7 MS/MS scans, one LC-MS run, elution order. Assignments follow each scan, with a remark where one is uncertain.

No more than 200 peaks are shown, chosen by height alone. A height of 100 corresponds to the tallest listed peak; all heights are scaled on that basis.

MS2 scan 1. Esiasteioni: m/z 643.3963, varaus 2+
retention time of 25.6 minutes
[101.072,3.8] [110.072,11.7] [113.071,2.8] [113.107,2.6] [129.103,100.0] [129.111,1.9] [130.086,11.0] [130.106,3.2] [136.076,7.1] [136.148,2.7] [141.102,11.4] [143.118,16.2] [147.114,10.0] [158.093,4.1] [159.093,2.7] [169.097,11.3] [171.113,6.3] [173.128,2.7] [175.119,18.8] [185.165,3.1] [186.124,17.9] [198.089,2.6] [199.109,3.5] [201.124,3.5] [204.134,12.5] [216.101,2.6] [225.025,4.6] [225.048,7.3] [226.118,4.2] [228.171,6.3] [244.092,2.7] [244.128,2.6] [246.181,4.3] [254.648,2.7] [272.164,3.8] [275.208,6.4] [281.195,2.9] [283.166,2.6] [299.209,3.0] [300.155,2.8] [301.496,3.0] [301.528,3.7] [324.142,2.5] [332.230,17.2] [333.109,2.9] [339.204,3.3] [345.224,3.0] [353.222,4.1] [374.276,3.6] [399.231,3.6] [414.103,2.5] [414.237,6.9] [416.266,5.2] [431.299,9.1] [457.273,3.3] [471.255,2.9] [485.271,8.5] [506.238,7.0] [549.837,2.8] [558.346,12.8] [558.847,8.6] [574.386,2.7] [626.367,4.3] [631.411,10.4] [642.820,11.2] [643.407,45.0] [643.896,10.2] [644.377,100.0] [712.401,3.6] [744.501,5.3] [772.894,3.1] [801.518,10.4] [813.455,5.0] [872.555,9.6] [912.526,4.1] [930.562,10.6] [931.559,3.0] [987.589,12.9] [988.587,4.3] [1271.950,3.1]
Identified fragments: nothing assigned
Peptide candidates: not identified

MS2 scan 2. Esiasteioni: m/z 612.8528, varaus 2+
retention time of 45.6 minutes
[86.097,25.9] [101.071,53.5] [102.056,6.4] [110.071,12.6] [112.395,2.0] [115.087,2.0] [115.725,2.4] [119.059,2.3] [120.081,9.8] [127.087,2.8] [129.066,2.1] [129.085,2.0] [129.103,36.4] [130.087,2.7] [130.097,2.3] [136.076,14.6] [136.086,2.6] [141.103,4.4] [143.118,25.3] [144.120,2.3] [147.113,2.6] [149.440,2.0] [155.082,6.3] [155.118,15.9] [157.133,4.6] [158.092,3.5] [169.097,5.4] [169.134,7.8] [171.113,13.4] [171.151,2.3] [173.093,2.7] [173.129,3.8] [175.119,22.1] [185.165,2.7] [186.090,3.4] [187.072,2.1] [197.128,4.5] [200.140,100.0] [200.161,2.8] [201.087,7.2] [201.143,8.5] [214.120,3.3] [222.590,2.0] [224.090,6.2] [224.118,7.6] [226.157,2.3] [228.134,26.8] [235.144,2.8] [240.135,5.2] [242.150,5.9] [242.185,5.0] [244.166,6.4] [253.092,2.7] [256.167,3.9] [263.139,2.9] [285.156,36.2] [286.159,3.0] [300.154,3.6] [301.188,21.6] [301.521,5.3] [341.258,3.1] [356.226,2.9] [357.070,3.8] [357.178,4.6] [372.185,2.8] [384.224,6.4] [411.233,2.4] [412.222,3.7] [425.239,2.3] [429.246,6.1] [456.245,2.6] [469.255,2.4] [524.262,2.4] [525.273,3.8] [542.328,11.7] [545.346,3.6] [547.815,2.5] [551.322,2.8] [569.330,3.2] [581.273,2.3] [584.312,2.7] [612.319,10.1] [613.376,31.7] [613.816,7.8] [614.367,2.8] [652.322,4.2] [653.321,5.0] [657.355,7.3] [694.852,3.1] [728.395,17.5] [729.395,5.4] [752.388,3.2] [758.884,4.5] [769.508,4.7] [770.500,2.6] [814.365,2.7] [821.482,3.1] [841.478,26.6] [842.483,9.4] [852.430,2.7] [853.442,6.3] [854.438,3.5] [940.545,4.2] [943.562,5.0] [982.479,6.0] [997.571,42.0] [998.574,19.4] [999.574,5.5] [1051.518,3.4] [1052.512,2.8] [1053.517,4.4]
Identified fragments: 147.113 (y1 +K), 244.166 (y2 +P), 301.188 (y3 +G), 429.246 (y4 +Q), 542.328 (y5 +L), 657.355 (y6 +D), 728.395 (y7 +A), 841.478 (y8 +L), 940.545 (y9 +V), 997.571 (y10 +G), 129.066 (b1 +[Carbamidomethyl]-A), 228.134 (b2 +V), 285.156 (b3 +G), 384.224 (b4 +V), 129.103 (y1-H2O), 130.087 (y1-NH3), 226.157 (y2-H2O), 411.233 (y4-H2O), 412.222 (y4-NH3), 101.071 (a1), 200.140 (a2), 127.087 (internal GP-CO), 155.082 (internal GP), 187.072 (internal AD), 242.150 (internal LQ), 256.167 (internal VGV), 300.154 (internal LAD), 357.178 (internal DLQ), 86.097 (imm(L/I)), 201.143 (a2 13C), 286.159 (b3 13C), 729.395 (y7 13C), 842.483 (y8 13C), 998.574 (y10 13C), 999.574 (y10 13C2)
Peptide candidates:
* [Carbamidomethyl]-AVGVLADLQGPK (confidence 85%)
Bond coverage: 11 of 11
Residues whose order the peaks leave open: none

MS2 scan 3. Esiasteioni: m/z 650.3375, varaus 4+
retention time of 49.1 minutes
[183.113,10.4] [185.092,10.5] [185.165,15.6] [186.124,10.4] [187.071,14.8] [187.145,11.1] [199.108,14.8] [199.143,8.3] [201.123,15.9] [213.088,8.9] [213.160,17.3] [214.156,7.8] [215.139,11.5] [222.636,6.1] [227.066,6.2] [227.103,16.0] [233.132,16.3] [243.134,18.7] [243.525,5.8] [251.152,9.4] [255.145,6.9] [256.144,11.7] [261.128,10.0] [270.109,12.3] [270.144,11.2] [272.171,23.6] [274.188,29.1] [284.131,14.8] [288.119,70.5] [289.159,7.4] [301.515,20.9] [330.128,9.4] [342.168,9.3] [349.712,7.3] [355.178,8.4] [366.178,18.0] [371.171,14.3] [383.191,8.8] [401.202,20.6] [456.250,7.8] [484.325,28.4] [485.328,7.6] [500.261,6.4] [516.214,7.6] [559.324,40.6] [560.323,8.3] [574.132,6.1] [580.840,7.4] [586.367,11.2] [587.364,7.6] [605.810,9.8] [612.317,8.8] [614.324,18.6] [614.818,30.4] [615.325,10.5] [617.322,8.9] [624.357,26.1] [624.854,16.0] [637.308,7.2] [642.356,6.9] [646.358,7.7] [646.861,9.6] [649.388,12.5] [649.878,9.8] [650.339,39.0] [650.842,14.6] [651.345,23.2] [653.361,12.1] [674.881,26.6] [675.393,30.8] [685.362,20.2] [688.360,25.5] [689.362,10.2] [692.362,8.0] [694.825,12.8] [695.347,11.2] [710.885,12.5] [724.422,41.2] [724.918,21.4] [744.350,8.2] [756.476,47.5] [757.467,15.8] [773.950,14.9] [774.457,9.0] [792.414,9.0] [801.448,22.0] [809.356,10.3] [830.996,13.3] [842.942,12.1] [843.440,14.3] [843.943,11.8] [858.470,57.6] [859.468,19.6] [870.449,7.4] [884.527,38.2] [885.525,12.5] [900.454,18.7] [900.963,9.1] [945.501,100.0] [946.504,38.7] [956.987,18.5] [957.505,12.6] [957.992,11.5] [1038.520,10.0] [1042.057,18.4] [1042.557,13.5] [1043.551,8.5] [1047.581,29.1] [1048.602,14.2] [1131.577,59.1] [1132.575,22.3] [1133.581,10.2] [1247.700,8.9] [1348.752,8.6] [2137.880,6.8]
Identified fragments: 586.367 (y6), 710.885 (y13^2), 792.414 (y14^2 +Y), 842.942 (y15^2 +T), 900.454 (y16^2 +D), 956.987 (y17^2 +L), 1042.057 (y19^2 +GL), 288.119 (b3 +TAD), 270.109 (b3-H2O), 587.364 (y6 13C), 843.440 (y15^2 13C), 843.943 (y15^2 13C2), 900.963 (y16^2 13C), 1042.557 (y19^2 13C)
Peptide candidates:
* TADPEGLLDTYESERHPVGAAVLR with an M+2 precursor (confidence 90%)
Bond coverage: 8 of 23
Residues whose order the peaks leave open: T1-D3, P4-E5, G6-L7, E12-V18, G19-R24

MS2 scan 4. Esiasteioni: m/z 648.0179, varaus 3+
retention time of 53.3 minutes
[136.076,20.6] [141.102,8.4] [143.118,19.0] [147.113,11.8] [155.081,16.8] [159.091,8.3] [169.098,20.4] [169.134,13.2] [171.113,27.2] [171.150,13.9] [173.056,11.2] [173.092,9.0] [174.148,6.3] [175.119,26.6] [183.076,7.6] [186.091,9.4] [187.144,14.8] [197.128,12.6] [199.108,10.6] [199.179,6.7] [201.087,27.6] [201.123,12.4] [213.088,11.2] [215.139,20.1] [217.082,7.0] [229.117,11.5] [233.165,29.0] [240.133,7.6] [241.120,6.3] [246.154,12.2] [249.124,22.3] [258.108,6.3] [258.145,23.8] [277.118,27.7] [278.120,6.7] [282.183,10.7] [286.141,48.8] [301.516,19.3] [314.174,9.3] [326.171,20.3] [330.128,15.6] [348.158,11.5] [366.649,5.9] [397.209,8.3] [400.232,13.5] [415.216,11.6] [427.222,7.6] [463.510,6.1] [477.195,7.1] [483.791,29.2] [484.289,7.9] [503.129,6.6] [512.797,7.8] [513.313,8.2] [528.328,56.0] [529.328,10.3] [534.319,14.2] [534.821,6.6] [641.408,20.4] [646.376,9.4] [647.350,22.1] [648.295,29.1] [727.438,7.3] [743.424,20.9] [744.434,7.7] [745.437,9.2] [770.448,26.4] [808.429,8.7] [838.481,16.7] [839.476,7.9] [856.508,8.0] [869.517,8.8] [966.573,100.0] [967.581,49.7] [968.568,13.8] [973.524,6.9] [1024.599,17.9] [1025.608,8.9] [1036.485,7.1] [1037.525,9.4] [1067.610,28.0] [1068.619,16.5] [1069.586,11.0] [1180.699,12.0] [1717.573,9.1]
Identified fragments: 147.113 (y1 +K), 528.328 (y4 +PQR), 641.408 (y5 +I), 770.448 (y6 +E), 869.517 (y7 +V), 966.573 (y8 +P), 483.791 (y8^2), 1067.610 (y9 +T), 534.319 (y9^2), 1180.699 (y10 +I), 173.056 (b2 +N[Deamidated]G), 286.141 (b3 +L), 646.376 (y11-H2O^2), 258.145 (a3), 314.174 (internal AEI), 326.171 (internal PVE), 330.128 (internal EAE), 348.158 (internal FEA), 415.216 (internal AEIT), 427.222 (internal TPVE), 477.195 (internal FEAE), 484.289 (y8^2 13C), 529.328 (y4 13C), 534.821 (y9^2 13C), 967.581 (y8 13C), 1068.619 (y9 13C)
Peptide candidates:
* N[Deamidated]GLFEAEITPVEIPQRK (confidence 90%)
Bond coverage: 10 of 16
Residues whose order the peaks leave open: N1-G2, F4-E7, P14-R16

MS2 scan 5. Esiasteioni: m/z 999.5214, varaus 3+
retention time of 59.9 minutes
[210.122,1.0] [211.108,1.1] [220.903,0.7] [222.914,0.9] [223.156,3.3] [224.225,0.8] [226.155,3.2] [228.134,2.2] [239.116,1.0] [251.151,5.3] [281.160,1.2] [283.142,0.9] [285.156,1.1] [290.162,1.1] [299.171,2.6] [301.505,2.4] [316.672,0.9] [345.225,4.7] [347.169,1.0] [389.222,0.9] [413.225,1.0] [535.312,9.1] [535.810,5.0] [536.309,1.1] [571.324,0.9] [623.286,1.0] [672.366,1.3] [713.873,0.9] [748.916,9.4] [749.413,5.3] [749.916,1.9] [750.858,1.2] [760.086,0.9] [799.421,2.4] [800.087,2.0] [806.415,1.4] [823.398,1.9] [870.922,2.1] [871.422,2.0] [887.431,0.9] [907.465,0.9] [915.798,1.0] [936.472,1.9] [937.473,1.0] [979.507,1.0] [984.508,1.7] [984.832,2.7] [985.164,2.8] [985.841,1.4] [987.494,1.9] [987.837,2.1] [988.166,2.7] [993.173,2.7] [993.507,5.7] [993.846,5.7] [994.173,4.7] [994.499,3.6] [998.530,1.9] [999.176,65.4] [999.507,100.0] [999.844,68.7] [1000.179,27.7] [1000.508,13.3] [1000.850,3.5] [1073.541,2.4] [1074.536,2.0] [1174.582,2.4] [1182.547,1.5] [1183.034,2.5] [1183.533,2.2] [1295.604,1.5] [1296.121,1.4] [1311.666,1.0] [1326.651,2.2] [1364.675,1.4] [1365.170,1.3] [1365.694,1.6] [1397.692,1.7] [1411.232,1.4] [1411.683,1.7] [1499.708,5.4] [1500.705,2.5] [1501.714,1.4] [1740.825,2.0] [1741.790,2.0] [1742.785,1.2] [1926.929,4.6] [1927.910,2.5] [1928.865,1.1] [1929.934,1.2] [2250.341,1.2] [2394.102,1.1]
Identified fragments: 345.225 (y3 +AVR), 571.324 (y5 +PE), 672.366 (y6 +T), 535.312 (y10^2), 748.916 (y15^2), 806.415 (y16^2 +D), 915.798 (y26^3), 251.151 (b2 +HL), 1499.708 (b13), 1740.825 (b16 +AVA), 870.922 (b16^2), 1926.929 (b18 +AD), 1411.232 (b27^2), 1364.675 (y26-NH3^2), 290.162 (b3-H2O), 223.156 (a2), 993.173 (prec-H2O^3), 993.507 (prec-NH3^3), 999.176 (prec^3), 535.810 (y10^2 13C), 536.309 (y10^2 13C2), 749.413 (y15^2 13C), 749.916 (y15^2 13C2), 871.422 (b16^2 13C), 993.846 (prec-NH3^3 13C), 994.173 (prec-NH3^3 13C2), 994.499 (prec-NH3^3 13C3), 999.507 (prec^3 13C), 999.844 (prec^3 13C2), 1000.179 (prec^3 13C3), 1365.170 (y26-NH3^2 13C), 1500.705 (b13 13C), 1501.714 (b13 13C2)
Peptide candidates:
* HLGYESEAVRIEDAVAADLAGRTPEAVR with an M+1 precursor (confidence 90%)
Bond coverage: 9 of 27
Residues whose order the peaks leave open: H1-L2, G3-E12, A14-A16, A17-D18, L19-R22, P24-E25, A26-V27

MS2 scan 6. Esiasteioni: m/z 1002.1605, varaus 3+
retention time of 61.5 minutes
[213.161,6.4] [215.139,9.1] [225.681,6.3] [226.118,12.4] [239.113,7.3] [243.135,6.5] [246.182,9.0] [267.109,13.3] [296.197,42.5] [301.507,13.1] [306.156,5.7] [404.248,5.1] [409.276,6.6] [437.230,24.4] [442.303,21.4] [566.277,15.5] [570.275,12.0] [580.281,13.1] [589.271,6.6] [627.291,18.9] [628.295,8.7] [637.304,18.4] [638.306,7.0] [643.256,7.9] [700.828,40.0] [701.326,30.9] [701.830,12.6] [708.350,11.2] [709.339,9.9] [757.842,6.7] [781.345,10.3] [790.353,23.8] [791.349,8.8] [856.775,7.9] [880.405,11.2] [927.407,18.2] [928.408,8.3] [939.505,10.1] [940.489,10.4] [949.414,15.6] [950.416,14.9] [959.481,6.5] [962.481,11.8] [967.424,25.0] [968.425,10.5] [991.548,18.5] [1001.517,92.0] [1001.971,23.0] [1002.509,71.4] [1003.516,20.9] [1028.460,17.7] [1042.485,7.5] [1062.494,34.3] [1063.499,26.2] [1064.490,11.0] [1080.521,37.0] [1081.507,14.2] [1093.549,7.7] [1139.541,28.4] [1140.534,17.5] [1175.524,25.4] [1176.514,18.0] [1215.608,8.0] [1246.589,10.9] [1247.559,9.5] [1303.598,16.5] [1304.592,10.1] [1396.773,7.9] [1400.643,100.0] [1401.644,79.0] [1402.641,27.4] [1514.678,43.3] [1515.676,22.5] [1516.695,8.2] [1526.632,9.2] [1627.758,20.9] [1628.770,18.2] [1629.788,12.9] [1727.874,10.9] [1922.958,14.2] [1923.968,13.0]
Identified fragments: 306.156 (y2 +MR), 627.291 (y5 +SYA), 790.353 (y6 +Y), 927.407 (y7 +H), 1028.460 (y8 +T), 1175.524 (y9 +F), 1246.589 (y10 +A), 1303.598 (y11 +G), 1400.643 (y12 +P), 700.828 (y12^2), 1514.678 (y13 +N), 757.842 (y13^2), 1627.758 (y14 +L), 1922.958 (y17 +PVV), 437.230 (b3 +WLH), 566.277 (b4 +E), 637.304 (b5 +A), 708.350 (b6 +A), 880.405 (b8 +DG), 967.424 (b9 +S), 1080.521 (b10 +I), 1139.541 (y21-NH3^2), 949.414 (b9-H2O), 1062.494 (b10-H2O), 580.281 (b11-H2O^2), 213.161 (internal VL), 226.118 (internal PGA), 239.113 (internal TH), 267.109 (internal HE), 296.197 (internal PVV), 628.295 (y5 13C), 638.306 (b5 13C), 701.326 (y12^2 13C), 701.830 (y12^2 13C2), 928.408 (y7 13C), 950.416 (b9-H2O 13C), 968.425 (b9 13C), 1063.499 (b10-H2O 13C), 1304.592 (y11 13C), 1401.644 (y12 13C), 1402.641 (y12 13C2), 1515.676 (y13 13C), 1628.770 (y14 13C), 1923.968 (y17 13C)
Peptide candidates:
* WLHEAADGSIPVVLNPGAFTHYSYAMR with an M+2 precursor (confidence 98%)
Bond coverage: 18 of 26
Residues whose order the peaks leave open: W1-H3, D7-G8, P11-V13, S23-A25, M26-R27

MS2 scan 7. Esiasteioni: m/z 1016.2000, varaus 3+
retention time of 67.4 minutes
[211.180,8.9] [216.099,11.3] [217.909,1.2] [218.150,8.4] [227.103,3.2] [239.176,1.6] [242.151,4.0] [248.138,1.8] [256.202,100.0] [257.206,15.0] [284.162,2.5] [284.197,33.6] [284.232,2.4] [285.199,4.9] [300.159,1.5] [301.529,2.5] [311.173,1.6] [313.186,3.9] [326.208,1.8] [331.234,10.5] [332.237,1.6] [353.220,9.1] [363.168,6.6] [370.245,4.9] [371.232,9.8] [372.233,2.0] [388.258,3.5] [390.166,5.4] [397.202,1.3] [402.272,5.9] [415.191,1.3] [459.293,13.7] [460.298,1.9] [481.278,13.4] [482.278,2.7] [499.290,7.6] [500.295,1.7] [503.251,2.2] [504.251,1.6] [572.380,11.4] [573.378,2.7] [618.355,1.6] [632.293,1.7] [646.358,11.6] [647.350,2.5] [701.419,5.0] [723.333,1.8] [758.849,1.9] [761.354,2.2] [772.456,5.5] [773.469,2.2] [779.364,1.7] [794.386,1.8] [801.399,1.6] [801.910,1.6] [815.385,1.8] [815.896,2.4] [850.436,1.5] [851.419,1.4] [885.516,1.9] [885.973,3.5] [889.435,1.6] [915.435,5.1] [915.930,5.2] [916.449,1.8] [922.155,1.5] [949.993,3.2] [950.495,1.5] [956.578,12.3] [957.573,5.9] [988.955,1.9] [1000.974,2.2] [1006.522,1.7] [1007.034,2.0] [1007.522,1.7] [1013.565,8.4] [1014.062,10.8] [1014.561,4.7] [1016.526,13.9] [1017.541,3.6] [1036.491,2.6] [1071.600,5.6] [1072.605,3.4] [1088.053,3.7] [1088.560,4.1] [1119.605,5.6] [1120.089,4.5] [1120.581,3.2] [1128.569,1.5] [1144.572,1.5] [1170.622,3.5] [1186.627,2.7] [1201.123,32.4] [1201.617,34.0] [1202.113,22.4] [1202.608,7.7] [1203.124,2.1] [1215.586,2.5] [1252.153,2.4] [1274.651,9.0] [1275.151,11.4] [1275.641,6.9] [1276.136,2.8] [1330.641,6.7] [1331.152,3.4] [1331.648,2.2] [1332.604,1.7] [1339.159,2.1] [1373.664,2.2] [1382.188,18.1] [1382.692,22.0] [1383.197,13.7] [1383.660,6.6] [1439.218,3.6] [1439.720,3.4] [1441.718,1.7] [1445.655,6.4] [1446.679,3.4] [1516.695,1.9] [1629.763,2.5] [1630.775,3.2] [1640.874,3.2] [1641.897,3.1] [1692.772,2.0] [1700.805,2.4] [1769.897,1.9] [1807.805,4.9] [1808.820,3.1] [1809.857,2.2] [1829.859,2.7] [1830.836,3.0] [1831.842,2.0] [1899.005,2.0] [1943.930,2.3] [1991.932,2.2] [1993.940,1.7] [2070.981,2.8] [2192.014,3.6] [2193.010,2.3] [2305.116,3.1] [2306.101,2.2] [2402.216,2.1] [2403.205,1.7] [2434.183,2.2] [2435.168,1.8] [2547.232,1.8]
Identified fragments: 218.150 (y2 +AK), 331.234 (y3 +L), 402.272 (y4 +A), 459.293 (y5 +G), 572.380 (y6 +L), 701.419 (y7 +E), 772.456 (y8 +A), 956.578 (y10 +AL), 1071.600 (y11 +D), 1186.627 (y12 +D), 1640.874 (y16), 1899.005 (y18 +EE), 949.993 (y18^2), 1006.522 (y19^2 +L), 1088.053 (y20^2 +Y), 1201.123 (y22^2 +PE), 1274.651 (y23^2 +F), 1382.188 (y25^2 +SQ), 284.197 (b2 +[Carbamidomethyl]-II), 371.232 (b3 +S), 499.290 (b4 +Q), 646.358 (b5 +F), 1373.664 (y25-NH3^2), 353.220 (b3-H2O), 481.278 (b4-H2O), 1446.679 (b12-NH3), 1441.718 (b26-H2O^2), 256.202 (a2), 216.099 (internal SQ), 227.103 (internal PE), 242.151 (internal LGA), 313.186 (internal GALA), 363.168 (internal SQF), 390.166 (internal PEY), 503.251 (internal PEYL), 632.293 (internal PEYLE), 257.206 (a2 13C), 285.199 (b2 13C), 332.237 (y3 13C), 372.233 (b3 13C), 460.298 (y5 13C), 482.278 (b4-H2O 13C), 500.295 (b4 13C), 504.251 (internal PEYL 13C), 950.495 (y18^2 13C), 957.573 (y10 13C), 1072.605 (y11 13C), 1088.560 (y20^2 13C), 1201.617 (y22^2 13C), 1202.113 (y22^2 13C2), 1202.608 (y22^2 13C3), 1275.151 (y23^2 13C), 1382.692 (y25^2 13C), 1383.197 (y25^2 13C2)
Peptide candidates:
* [Carbamidomethyl]-IISQFPEYLEEGQRIDDALAELGALAK (confidence 70%)

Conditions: The origin of the sample is Streptomyces peucetius subsp. caesius. Cleavage enzyme: trypsin. The spectra come from Q Exactive HF, and fragmentation was by HCD.